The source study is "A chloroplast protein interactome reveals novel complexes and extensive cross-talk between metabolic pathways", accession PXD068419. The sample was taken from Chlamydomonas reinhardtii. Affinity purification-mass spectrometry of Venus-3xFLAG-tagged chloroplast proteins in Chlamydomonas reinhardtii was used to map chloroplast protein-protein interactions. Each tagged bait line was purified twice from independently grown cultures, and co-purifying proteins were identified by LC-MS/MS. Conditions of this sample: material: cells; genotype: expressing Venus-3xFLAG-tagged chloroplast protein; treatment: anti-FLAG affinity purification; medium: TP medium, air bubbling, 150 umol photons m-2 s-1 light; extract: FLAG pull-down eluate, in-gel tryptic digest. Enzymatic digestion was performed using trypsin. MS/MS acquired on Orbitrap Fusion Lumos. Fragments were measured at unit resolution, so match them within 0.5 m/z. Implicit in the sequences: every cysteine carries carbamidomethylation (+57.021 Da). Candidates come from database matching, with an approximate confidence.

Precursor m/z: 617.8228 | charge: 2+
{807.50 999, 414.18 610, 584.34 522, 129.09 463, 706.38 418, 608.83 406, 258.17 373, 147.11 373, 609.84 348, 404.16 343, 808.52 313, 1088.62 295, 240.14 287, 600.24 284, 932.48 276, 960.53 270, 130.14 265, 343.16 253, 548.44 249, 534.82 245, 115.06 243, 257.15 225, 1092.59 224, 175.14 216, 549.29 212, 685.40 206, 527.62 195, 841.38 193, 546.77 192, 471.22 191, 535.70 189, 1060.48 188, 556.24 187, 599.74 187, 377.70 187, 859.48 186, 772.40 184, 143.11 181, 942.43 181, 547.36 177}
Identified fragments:
a1 or y1-H2O 129.09
y1 147.11
y2-H2O 257.15
y2-NH3 258.17
b7++ 343.16
b4 414.18
b5 471.22
b6 584.34
precursor-H2O++ 608.83
b7 685.40
b8 772.40
b9-H2O 841.38
b9 859.48
a10 932.48
b10-H2O 942.43
b10 960.53
y11-H2O or a11 1060.48
b11 1088.62
Proposed sequence: RAADGITSSTQK
Estimated probability: 99%
Molecular formula: C49H87N17O20; Precursor error: -0.2 ppm; Bonds covered: 8 of 11; Species: Chlamydomonas reinhardtii; Neutral mass: 1233.631 Da; Order not fixed by the main ion series: R1-D4